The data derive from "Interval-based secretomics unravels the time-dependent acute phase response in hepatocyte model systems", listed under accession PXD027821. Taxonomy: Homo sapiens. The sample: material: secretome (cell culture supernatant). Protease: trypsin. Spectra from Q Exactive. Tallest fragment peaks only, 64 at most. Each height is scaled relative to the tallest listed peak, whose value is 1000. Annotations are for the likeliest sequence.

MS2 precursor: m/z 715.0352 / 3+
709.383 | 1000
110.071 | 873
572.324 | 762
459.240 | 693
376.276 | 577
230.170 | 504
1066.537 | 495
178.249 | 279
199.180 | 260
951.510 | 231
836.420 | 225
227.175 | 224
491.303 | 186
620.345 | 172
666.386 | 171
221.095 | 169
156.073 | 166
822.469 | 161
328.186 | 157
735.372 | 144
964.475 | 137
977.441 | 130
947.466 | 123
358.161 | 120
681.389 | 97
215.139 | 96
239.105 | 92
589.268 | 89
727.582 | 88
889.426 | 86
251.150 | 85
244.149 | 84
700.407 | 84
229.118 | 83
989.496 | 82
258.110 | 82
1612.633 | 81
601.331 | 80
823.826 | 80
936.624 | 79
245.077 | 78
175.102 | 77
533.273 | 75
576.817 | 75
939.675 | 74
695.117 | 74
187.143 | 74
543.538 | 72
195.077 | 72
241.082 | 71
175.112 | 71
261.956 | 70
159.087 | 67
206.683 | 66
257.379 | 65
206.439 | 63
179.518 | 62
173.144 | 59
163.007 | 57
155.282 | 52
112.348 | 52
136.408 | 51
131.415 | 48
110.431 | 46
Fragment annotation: {"376.276": "y1 +K(+229.16)", "491.303": "y2 +D", "620.345": "y3 +E", "735.372": "y4 +D", "836.420": "y5 +T", "964.475": "y6 +Q", "459.240": "b2 +(+229.16)-ND", "572.324": "b3 +L", "709.383": "b4 +H", "822.469": "b5 +L", "951.510": "b6 +E", "1066.537": "b7 +D", "681.389": "a4", "229.118": "int. DL", "245.077": "int. ED", "251.150": "int. LH", "358.161": "int. LED", "110.071": "imm H", "230.170": "cleaved tag"}
Peptide call: (+229.16)-NDLHLEDIQTDEDK(+229.16) (prob. 0.99)
Mods: a TMT 6/10/11-plex tag on the N-terminus and a TMT 6/10/11-plex tag on K14
Mass error: -0.4 ppm
Explained intensity: 61%
Backbone bonds with an ion: 12 of 13
Protein: Centrosomal protein of 97 kDa (CEP97, Q8IW35)
Position in protein: 380-393
Taxon: Homo sapiens
Observed mass: 2142.084 Da